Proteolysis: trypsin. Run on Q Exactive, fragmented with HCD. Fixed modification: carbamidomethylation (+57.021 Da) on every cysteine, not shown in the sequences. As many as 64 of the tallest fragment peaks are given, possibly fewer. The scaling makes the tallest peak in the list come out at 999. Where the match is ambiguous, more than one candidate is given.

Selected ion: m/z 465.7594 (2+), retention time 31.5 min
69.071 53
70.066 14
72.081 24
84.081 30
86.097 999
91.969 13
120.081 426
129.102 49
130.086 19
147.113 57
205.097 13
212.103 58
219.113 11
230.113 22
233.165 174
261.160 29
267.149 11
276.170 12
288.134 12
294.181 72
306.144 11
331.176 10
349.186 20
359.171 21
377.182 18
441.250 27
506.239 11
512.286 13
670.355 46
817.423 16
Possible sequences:
1) IFGTAFFK: very high
Elemental formula: C48H67N9O10; Theoretical neutral mass: 929.5011 Da; Error: +3.4 ppm; Matched intensity: 92%; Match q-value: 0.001; Precursor neutral mass: 929.504 Da; Residues the ladder does not order: G3-T4
Peak annotations: 147.11: y1, 294.18: y2, 441.25: y3, 512.29: y4, 670.36: y6, 817.42: y7, 261.16: b2, 129.10: y1-H2O, 130.09: y1-NH3, 276.17: y2-H2O, 233.17: a2, 205.10: int. FG, 212.10: int. GTA-H2O, 219.11: int. AF, 230.11: int. GTA, 288.13: int. FGT-H2O, 306.14: int. FGT, 377.18: int. FGTA, 84.08: imm(K-NH3), 86.10: imm(L/I), 120.08: imm(F)